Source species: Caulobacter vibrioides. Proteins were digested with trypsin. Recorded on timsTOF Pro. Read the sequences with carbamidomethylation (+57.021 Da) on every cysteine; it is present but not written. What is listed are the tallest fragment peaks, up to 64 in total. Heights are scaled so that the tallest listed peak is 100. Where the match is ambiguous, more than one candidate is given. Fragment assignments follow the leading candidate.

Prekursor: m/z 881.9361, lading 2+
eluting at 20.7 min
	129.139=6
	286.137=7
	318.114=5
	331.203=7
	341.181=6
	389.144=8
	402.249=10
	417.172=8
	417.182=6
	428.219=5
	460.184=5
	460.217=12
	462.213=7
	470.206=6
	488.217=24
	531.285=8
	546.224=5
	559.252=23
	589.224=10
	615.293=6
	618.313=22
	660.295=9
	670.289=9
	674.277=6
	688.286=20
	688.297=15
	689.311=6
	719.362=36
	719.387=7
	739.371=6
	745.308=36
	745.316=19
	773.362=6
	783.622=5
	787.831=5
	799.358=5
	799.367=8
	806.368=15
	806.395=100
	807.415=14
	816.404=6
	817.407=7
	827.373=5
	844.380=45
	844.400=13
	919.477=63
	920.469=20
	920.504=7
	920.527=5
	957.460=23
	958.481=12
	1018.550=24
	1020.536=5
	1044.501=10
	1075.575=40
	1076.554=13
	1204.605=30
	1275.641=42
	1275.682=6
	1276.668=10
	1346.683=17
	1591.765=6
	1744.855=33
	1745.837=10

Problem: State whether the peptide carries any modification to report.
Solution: Modifications to report: none.

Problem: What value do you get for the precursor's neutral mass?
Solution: Take the m/z, subtract 1.00728, multiply what remains by 2, and you get 1761.858 Da.

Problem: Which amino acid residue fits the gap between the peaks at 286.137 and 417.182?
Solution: The difference is 131.045, which corresponds to methionine (M), residue mass 131.040.

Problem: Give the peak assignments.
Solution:
331.20: y3 +VGR
402.25: y4 +A
531.29: y5 +E
618.31: y6 +S
719.36: y7 +T
806.40: y8 +S
919.48: y9 +I
1018.55: y10 +V
1075.58: y11 +G
1204.61: y12 +E
1275.64: y13 +A
1346.68: y14 +A
739.37: y15^2 +M
286.14: b3 +AVD
417.18: b4 +M
488.22: b5 +A
559.25: b6 +A
688.30: b7 +E
745.32: b8 +G
844.38: b9 +V
957.46: b10 +I
1044.50: b11 +S
470.21: b5-18
670.29: b7-18
460.22: a5
660.30: a7
389.14: DMAA internal

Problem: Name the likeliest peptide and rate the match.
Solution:
1. AVDMAAEGVISTSEAVGR, probability 99%

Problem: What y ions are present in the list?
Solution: y3, y4, y5, y6, y7, y8, y9, y10, y11, y12, y13, y14 and y15.

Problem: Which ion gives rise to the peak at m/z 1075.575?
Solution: The ion y11 gives the peak at m/z 1075.575; it corresponds to the last 11 residues (GVISTSEAVGR), charge 1+.

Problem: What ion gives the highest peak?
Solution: What appears at m/z 806.395 is y8, namely the last 8 residues (STSEAVGR), charge 1+.

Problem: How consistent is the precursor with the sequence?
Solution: The calculated m/z comes out at 881.9356, for an error of +0.5 ppm.